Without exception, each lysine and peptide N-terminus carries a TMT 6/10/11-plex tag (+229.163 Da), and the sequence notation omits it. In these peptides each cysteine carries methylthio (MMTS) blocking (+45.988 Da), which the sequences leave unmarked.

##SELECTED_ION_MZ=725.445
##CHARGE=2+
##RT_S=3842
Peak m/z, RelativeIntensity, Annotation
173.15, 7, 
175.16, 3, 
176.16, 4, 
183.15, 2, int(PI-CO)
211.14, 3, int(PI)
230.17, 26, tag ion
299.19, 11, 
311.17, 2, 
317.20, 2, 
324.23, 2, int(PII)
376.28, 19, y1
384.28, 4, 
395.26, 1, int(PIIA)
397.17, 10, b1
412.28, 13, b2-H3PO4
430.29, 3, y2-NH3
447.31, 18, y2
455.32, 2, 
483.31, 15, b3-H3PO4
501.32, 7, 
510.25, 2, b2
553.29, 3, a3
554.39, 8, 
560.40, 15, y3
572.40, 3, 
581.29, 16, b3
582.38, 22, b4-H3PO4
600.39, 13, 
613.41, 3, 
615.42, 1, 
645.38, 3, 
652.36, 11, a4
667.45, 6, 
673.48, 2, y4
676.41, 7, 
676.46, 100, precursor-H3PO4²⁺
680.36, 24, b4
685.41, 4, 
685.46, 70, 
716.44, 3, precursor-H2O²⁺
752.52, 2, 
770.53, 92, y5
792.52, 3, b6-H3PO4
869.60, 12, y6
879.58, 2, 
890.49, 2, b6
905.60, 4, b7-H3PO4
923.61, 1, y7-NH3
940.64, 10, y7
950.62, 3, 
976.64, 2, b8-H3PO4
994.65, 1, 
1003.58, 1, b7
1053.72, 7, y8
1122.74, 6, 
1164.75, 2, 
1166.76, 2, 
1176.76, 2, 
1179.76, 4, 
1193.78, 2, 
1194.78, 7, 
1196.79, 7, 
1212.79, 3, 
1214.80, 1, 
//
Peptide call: S[+79.9663]LAVPIIAK
P(correct): 0.99
Modifications: phosphorylation on S1 | Intensity explained: 68% | Observed mass: 1448.875 Da

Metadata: The sample derives from Mus musculus. Recorded for this sample: strain: C57BL/6J; material: quadriceps muscle; extract: TiO2 phosphopeptide enrichment (acetyl-lysine flow-through); sex: female; mixed groups: young, aged, aged + Corylin, pooled reference. Digest: trypsin. Acquired on Orbitrap Fusion Lumos.